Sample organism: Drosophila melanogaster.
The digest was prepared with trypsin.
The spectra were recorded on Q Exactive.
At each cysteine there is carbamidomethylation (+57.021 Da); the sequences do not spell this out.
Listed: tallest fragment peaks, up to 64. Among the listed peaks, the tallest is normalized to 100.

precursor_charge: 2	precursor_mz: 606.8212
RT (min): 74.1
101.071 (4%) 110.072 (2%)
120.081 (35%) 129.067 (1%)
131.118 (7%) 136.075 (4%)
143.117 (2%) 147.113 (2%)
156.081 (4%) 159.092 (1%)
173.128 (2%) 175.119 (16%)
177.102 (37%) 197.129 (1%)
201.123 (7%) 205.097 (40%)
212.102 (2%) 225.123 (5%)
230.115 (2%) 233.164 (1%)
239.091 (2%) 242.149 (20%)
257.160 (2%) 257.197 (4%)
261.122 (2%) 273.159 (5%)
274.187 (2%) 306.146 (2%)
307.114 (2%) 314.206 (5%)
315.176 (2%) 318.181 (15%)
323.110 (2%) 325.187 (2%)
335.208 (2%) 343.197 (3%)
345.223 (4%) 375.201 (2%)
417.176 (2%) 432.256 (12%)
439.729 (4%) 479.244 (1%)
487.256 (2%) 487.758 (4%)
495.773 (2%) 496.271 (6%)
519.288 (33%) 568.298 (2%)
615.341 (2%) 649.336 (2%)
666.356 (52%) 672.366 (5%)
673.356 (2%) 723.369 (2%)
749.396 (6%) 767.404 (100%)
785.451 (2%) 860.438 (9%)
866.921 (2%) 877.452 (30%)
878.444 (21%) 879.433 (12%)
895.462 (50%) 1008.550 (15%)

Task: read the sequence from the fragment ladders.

Precursor m/z 606.8212, charge 2+, neutral mass 1211.628 Da.

Start at 19.018 (water plus a proton) and follow the y series from the C-terminus:
y1 175.119: +156.101 = R
y2 274.187: +99.068 = V
y3 345.223: +71.036 = A
y4 432.256: +87.033 = S
y5 519.288: +87.032 = S
y6 666.356: +147.068 = F
y7 767.404: +101.048 = T
y8 895.462: +128.058 = Q
y9 1008.550: +113.088 = L/I
Final y -> MH+: 204.09 = possibly F + G

b ions: N-terminus first, starting mass one proton (1.007):
b2 205.097: +204.090 = possibly F + G
b3 318.181: +113.084 = L/I

Combined: {204.090}LQTFSSAVR. These steps give only the mass of each gap. Any L could be I.

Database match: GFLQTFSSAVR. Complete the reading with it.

204.090 = GF (calculated 204.090)
Calculated mass 1211.630 Da; observed 1211.628 Da.

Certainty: 99%
Ion assignments: 101.07: imm Q | 120.08: imm F | 175.12: y(1) | 177.10: a(2) | 205.10: b(2) | 212.10: QT-H2O internal | 230.12: QT internal | 242.15: LQ internal | 257.16: y(2)-NH3 | 274.19: y(2) | 318.18: b(3) | 325.19: LQT-H2O internal | 343.20: LQT internal | 345.22: y(3) | 375.20: y(7)-H2O++ | 432.26: y(4) | 495.77: y(9)-H2O++ | 519.29: y(5) | 649.34: y(6)-NH3 | 666.36: y(6) | 749.40: y(7)-H2O | 767.40: y(7) | 877.45: y(8)-H2O | 878.44: y(8)-NH3 | 895.46: y(8) | 1008.55: y(9)